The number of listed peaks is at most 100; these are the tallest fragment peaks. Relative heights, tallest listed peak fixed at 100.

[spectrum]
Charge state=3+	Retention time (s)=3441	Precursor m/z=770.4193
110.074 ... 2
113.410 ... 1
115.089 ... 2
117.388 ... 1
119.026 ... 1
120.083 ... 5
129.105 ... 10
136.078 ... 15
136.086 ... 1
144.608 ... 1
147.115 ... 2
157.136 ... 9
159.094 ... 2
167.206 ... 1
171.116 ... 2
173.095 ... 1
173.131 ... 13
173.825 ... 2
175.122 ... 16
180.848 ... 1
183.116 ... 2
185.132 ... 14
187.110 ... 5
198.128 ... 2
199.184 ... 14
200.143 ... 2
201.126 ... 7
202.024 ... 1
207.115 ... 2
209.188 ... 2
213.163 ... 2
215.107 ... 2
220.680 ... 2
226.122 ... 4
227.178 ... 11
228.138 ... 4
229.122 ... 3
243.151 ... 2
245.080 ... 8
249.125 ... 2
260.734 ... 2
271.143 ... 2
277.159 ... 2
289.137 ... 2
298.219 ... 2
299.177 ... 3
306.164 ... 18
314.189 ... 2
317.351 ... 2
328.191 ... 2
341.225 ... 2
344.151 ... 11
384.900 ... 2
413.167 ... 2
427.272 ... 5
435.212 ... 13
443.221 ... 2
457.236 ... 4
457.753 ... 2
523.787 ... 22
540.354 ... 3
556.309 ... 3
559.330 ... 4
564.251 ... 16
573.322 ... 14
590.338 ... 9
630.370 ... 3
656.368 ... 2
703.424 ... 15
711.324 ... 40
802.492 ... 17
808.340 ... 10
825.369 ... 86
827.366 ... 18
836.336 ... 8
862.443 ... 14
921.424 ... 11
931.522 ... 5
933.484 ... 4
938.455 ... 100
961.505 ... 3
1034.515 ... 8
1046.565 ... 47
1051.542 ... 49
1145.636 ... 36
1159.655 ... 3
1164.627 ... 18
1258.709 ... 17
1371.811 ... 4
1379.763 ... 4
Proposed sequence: LANKYLVEDVLLLNFEEMR 99%
Formula: C105H169N25O31S | Calculated monoisotopic mass: 2308.2137 Da | Bonds covered: 16 of 18 | From protein: Kelch-like protein 14 (KLHL14, Q9P2G3) | Position in protein: 204-222 | Species: Homo sapiens | Neutral mass: 2308.236 Da
Peak assignments: 175.122 y1 | 306.164 y2 | 435.212 y3 | 564.251 y4 | 711.324 y5 | 825.369 y6 | 938.455 y7 | 1051.542 y8 | 1164.627 y9 | 185.132 b2 | 299.177 b3 | 427.272 b4 | 590.338 b5 | 703.424 b6 | 802.492 b7 | 1046.565 b9 | 523.787 b9^2 | 1145.636 b10 | 573.322 b10^2 | 1371.811 b12 | 289.137 y2-NH3 | 808.340 y6-NH3 | 921.424 y7-NH3 | 1034.515 y8-NH3 | 933.484 y15-NH3^2 | 157.136 a2 | 187.110 DV-CO internal | 199.184 LL-CO internal | 200.143 LN-CO internal | 201.126 VE-CO internal | 213.163 LV internal | 215.107 DV internal | 227.178 LL internal | 228.138 LN internal | 229.122 VE internal | 243.151 NK internal | 245.080 ED internal | 277.159 YL internal | 314.189 ANK internal | 328.191 DVL internal | 341.225 LLN internal | 344.151 VED internal | 443.221 VEDV internal | 457.236 LVED internal | 120.083 F immonium | 136.078 Y immonium

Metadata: The sample comes from Homo sapiens. Enzyme used for proteolysis: trypsin. The spectra were recorded with HCD fragmentation.